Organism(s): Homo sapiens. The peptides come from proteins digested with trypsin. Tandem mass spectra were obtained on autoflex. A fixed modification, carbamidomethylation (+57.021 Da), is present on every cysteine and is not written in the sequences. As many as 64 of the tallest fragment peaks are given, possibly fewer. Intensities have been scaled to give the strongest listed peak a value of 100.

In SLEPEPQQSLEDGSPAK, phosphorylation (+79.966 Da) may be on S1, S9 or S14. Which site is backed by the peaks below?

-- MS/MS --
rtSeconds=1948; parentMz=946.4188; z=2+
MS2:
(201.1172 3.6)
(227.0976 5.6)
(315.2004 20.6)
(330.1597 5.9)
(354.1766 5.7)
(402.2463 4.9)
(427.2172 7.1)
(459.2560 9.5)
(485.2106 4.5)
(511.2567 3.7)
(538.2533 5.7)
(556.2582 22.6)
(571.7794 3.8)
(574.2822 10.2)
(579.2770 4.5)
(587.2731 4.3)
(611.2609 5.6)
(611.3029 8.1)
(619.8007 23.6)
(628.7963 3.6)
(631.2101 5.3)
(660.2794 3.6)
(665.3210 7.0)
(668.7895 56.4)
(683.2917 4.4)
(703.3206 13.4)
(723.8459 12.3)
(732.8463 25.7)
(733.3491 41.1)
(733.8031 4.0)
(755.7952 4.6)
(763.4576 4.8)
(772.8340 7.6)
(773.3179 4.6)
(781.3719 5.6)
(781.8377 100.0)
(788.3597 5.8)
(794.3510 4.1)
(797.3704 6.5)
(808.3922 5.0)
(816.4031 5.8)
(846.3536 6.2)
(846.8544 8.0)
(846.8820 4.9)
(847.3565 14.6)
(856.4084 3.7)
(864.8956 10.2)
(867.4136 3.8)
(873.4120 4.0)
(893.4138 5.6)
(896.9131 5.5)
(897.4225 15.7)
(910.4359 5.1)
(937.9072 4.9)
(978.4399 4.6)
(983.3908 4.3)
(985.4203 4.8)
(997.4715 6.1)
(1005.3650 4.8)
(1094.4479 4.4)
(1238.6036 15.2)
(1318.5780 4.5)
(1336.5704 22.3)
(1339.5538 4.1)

Modified at S9: SLEPEPQQS[Phospho]LEDGSPAK. The evidence from y5+ at 459.2560, y6+ at 574.2822 and y7+ at 703.3206 fits S9 and not S14. The assignment to S9 agrees with b5+ at 556.2582, y12++ at 668.7895 and y14++ at 781.8377, while the assignment to S1 does not.

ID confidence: almost certain
Fragment annotation:
* 315.2004 = y3+
* 330.1597 = b3+
* 354.1766 = internal PQQ
* 427.2172 = b4+
* 459.2560 = y5+
* 538.2533 = b5-H2O+
* 556.2582 = b5+
* 574.2822 = y6+
* 611.2609 = y11-H2O++
* 619.8007 = y12-H3PO4++
* 660.2794 = y12-NH3++
* 668.7895 = y12++
* 703.3206 = y7+
* 732.8463 = y14-H3PO4++
* 733.3491 = y14-H3PO4++ isotope
* 772.8340 = y14-H2O++
* 773.3179 = y14-NH3++
* 781.3719 = b7+
* 781.8377 = y14++
* 797.3704 = y15-H3PO4++
* 816.4031 = y8+
* 846.3536 = y15++
* 846.8544 = y15++ isotope
* 847.3565 = y15++ 2nd isotope
* 897.4225 = p-H3PO4++
* 937.9072 = p-NH3++
* 978.4399 = b9-H3PO4+
* 983.3908 = y9+
* 1094.4479 = y10-NH3+
* 1238.6036 = y12-H3PO4+
* 1318.5780 = y12-H2O+
* 1336.5704 = y12+